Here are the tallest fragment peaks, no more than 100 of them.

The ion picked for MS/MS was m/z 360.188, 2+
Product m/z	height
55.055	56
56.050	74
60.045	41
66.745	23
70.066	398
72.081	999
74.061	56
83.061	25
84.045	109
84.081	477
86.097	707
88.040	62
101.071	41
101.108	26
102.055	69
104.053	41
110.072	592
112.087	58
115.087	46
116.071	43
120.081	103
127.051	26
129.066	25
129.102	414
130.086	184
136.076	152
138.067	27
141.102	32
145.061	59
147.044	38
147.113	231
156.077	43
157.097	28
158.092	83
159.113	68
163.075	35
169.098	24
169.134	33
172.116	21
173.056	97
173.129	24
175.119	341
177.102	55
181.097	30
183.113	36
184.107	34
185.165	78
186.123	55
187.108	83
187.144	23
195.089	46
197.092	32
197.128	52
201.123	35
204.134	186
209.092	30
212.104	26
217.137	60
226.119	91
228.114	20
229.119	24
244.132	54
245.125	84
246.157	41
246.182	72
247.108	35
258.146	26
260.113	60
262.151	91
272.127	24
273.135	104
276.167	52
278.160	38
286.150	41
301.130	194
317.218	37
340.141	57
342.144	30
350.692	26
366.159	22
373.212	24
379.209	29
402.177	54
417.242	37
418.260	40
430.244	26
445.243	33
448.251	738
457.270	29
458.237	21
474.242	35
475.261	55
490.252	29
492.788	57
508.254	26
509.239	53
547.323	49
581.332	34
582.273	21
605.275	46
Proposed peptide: DGVSVSR
Assignment confidence: 70%
Peak labels: imm. S 60.045, imm. V 72.081, a1 88.040, imm. R-NH3 112.087, a2 145.061, y1-NH3 158.092, b2 173.056, y1 175.119, a3 244.132, y2-NH3 245.125, y2 262.151, b3 272.127, y4-H2O 430.244, y4 448.251, y5 547.323

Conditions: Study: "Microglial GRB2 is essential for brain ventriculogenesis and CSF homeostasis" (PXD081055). The sample comes from Mus musculus. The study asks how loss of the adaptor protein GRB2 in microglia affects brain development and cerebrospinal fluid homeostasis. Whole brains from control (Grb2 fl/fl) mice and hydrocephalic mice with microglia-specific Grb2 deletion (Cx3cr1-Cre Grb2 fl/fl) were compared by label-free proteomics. Conditions of this sample: material: whole brain; genotype: microglia-specific Grb2 knockout (Cx3cr1-Cre Grb2 fl/fl); health: hydrocephalus. Protease for the digest: trypsin. Acquisition details: instrument Q Exactive Plus, fragmentation HCD.